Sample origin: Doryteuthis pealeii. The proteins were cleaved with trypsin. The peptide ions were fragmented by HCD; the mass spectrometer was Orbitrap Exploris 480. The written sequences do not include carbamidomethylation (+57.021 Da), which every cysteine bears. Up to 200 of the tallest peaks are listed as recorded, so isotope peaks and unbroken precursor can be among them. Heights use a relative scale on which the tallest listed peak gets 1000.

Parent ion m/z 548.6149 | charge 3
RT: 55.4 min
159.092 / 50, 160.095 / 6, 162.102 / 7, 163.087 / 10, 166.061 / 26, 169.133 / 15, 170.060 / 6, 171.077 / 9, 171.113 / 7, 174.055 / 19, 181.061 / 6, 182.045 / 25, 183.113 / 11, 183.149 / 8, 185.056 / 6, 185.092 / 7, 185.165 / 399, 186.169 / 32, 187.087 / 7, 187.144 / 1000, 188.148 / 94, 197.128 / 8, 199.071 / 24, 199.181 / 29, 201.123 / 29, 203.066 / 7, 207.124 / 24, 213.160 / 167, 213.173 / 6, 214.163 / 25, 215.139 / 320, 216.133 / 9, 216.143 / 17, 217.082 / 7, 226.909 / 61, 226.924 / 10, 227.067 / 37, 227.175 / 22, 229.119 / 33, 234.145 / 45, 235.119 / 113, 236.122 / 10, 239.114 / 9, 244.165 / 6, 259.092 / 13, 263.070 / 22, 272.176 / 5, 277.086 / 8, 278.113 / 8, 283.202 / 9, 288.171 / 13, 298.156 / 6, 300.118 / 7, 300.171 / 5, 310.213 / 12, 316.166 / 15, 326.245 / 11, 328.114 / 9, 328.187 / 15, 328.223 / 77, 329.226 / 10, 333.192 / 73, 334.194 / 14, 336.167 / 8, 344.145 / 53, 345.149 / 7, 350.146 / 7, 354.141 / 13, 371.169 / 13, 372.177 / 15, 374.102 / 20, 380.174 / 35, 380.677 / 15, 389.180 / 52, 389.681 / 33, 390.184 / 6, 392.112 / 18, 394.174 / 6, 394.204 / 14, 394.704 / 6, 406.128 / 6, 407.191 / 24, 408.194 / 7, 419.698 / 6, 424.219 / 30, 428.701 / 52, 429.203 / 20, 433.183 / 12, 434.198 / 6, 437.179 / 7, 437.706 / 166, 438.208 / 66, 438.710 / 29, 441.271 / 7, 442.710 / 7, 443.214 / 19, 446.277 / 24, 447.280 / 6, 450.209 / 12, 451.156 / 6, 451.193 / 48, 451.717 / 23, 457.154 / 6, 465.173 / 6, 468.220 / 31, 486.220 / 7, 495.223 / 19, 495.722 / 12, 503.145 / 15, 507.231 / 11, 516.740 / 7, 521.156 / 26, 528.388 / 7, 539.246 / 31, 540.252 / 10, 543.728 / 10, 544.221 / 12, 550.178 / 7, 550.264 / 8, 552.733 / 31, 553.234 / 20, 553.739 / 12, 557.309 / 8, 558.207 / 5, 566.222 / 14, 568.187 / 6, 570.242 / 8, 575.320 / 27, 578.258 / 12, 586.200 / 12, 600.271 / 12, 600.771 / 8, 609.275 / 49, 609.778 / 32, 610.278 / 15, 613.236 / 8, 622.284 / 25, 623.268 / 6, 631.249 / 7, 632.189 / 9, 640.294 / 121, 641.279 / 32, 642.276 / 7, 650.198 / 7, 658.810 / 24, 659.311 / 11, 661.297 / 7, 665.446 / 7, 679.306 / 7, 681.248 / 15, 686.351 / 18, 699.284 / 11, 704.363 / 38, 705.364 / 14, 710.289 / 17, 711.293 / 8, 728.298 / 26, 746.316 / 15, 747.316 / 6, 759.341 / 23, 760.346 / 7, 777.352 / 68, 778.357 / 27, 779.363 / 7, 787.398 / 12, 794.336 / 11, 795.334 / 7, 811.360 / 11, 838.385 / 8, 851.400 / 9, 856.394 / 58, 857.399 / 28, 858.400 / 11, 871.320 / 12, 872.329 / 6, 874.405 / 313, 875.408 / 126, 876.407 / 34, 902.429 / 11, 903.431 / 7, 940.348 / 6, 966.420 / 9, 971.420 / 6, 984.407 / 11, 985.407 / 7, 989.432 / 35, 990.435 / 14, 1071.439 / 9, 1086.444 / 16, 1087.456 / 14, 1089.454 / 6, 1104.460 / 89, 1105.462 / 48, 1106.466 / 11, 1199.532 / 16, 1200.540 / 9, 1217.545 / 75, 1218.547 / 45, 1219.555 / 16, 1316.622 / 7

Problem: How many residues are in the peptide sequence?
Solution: 14 residues.

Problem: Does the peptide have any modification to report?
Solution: Yes: oxidation to kynurenine on W12.

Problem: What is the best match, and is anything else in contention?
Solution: TLLVIDDPHTDW(kyn)SK
Conf.: 90%

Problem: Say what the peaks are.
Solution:
234.145: y2
424.219: y3
539.246: y4
640.294: y5
777.352: y6
389.180: y6++
874.405: y7
437.706: y7++
989.432: y8
495.223: y8++
1104.460: y9
552.733: y9++
1217.545: y10
609.275: y10++
1316.622: y11
658.810: y11++
215.139: b2
328.223: b3
216.133: y2-H2O
407.191: y3-NH3
622.284: y5-H2O
623.268: y5-NH3
759.341: y6-H2O
380.174: y6-H2O++
856.394: y7-H2O
428.701: y7-H2O++
971.420: y8-H2O
1086.444: y9-H2O
543.728: y9-H2O++
544.221: y9-NH3++
1199.532: y10-H2O
600.271: y10-H2O++
197.128: b2-H2O
310.213: b3-H2O
187.144: a2
185.165: LV-CO internal
199.071: TD-H2O internal
199.181: LL-CO internal
201.123: ID-CO internal
207.124: PH-CO internal
213.160: LV internal
217.082: TD internal
227.175: LL internal
229.119: ID internal
235.119: PH internal
239.114: HT internal
278.113: W(kyn)S internal
326.245: LLV internal
328.114: DDP internal
328.187: VID internal
336.167: PHT internal
344.145: IDD internal
350.146: DPH internal
354.141: HTD internal
441.271: LVID internal
443.214: VIDD internal
451.193: DPHT internal
465.173: DDPH internal
728.298: PHTDW(kyn)S internal
159.092: imm W
160.095: imm W isotope
186.169: LV-CO internal isotope
188.148: a2 isotope
214.163: LV internal isotope
216.143: b2 isotope
236.122: PH internal isotope
329.226: b3 isotope
345.149: IDD internal isotope
380.677: y6-H2O++ isotope
389.681: y6++ isotope
390.184: y6++ 2nd isotope
408.194: y3-NH3 isotope
429.203: y7-H2O++ isotope
438.208: y7++ isotope
438.710: y7++ 2nd isotope
495.722: y8++ isotope
540.252: y4 isotope
553.234: y9++ isotope
553.739: y9++ 2nd isotope
600.771: y10-H2O++ isotope
609.778: y10++ isotope
610.278: y10++ 2nd isotope
659.311: y11++ isotope
760.346: y6-H2O isotope
778.357: y6 isotope
779.363: y6 2nd isotope
857.399: y7-H2O isotope
858.400: y7-H2O 2nd isotope
875.408: y7 isotope
876.407: y7 2nd isotope
990.435: y8 isotope
1087.456: y9-H2O isotope
1105.462: y9 isotope
1106.466: y9 2nd isotope
1200.540: y10-H2O isotope
1218.547: y10 isotope
1219.555: y10 2nd isotope